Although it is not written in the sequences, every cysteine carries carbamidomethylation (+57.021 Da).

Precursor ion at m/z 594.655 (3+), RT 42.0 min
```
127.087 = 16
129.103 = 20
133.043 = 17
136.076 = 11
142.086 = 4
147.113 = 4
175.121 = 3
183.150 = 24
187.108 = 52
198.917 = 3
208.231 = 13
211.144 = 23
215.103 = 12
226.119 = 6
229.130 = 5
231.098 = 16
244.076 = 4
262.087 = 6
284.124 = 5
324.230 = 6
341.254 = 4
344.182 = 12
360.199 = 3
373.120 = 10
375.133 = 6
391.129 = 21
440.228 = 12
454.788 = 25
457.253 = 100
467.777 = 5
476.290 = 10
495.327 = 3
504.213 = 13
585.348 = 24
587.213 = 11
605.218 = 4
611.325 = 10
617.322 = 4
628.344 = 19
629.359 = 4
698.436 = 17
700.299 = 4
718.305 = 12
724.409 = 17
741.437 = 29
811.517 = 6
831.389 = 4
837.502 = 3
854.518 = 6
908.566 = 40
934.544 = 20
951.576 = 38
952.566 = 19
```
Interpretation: DVCTELLPLIK(carb)PQGR
Confidence in the match: fairly high
Elemental formula: C77H132N22O24S
Calculated mass: 1780.9506 Da
Backbone bonds with an ion: 11 of 14
Source protein: Carbonyl reductase [NADPH] 1 (CBR1, P16152)
Protein's organism: Homo sapiens
Neutral mass: 1780.943 Da
Peak annotations:
- 133.043: imm(C(cam))
- 175.121: y1
- 183.150: internal LP-CO
- 187.108: a2
- 211.144: internal LP
- 215.103: b2
- 226.119: internal PQ
- 229.130: y4^2
- 231.098: internal TE
- 244.076: internal CT-H2O
- 262.087: internal CT
- 324.230: internal LLP
- 344.182: internal TEL
- 360.199: y3
- 373.120: internal CTE-H2O
- 375.133: b3
- 391.129: internal CTE
- 440.228: y4-NH3
- 457.253: y4
- 467.777: y8-NH3^2
- 476.290: y8^2
- 495.327: internal PLIK(carb)
- 504.213: internal CTEL
- 587.213: b5-H2O
- 605.218: b5
- 611.325: y5-NH3
- 628.344: y5
- 700.299: b6-H2O
- 718.305: b6
- 724.409: y6-NH3
- 741.437: y6
- 831.389: b7
- 837.502: y7-NH3
- 854.518: y7
- 934.544: y8-NH3
- 951.576: y8

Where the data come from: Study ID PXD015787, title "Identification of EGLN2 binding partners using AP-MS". Sample: Homo sapiens. Conditions of this sample: material: cell lysate GST pull-down; extract: GST affinity purification, tryptic peptides. The proteins had been digested by trypsin. Fragment spectra were generated by HCD and measured on Q Exactive.